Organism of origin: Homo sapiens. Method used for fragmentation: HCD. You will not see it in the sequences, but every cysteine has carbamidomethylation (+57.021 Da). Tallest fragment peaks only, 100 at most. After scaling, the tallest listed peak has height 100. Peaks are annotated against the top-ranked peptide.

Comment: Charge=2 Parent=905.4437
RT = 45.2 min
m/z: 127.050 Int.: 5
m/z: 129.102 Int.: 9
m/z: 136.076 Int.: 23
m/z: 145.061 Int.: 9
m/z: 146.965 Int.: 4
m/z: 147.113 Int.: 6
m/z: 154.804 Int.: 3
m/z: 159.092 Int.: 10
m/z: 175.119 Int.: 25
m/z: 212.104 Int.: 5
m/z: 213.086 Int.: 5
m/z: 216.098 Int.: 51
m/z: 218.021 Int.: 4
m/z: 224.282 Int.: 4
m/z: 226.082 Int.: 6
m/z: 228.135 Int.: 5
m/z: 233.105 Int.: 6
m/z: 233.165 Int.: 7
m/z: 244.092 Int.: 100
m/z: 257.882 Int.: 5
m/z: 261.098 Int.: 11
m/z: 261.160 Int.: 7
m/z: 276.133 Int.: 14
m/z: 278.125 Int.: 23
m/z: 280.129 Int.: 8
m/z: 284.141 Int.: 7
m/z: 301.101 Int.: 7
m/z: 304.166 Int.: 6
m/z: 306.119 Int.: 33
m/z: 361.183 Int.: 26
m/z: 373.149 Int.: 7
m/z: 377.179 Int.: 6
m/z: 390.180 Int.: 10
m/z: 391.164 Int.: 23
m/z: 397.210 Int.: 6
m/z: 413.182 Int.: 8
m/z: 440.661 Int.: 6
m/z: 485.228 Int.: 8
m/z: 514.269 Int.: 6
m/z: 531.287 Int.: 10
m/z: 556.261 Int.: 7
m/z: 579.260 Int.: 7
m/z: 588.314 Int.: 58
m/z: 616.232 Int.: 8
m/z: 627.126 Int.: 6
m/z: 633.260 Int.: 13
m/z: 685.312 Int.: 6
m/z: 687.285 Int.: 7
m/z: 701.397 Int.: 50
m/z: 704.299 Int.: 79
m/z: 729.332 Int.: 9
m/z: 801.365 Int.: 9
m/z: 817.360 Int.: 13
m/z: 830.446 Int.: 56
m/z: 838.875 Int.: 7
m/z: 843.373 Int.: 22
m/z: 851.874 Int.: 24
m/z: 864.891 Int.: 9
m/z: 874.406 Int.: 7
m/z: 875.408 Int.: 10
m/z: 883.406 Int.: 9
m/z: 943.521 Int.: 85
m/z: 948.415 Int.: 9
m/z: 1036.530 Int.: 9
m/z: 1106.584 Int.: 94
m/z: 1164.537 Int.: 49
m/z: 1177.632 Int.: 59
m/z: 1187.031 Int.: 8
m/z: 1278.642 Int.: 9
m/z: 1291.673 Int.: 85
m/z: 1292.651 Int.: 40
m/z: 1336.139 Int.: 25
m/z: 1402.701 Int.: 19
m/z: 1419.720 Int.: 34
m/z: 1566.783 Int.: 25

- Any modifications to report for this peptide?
  Yes, it is modified: carbamylation on the N-terminus.

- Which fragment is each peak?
  244.092 = b2; 1106.584 = y10; 1291.673 = y12; 943.521 = y9; 704.299 = b6; 1177.632 = y11; 588.314 = y6; 830.446 = y8; 216.098 = a2; 701.397 = y7; 1419.720 = y13; 361.183 = y3; 175.119 = y1; 1566.783 = y14; 391.164 = b3; 136.076 = immonium Y; 1402.701 = y13-NH3; 276.133 = FQ internal; 633.260 = b5; 390.180 = FQN internal; 531.287 = y5; 145.061 = a1; 616.232 = b5-NH3; 687.285 = b6-NH3; 373.149 = b3-H2O; 514.269 = y5-NH3; 304.166 = y2; 226.082 = b2-H2O; 228.135 = LGG internal

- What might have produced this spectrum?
  #1 [+43.0058]-EAFQNAYLELGGLGER (high)

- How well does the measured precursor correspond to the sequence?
  Calculated m/z: 905.4419; error: +1.9 ppm.

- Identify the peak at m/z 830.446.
  That peak, m/z 830.446, is y8: the last 8 residues (ELGGLGER), charge 1+.

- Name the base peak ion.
  At m/z 244.092 the ion is b2, which denotes the first 2 residues (EA), charge 1+.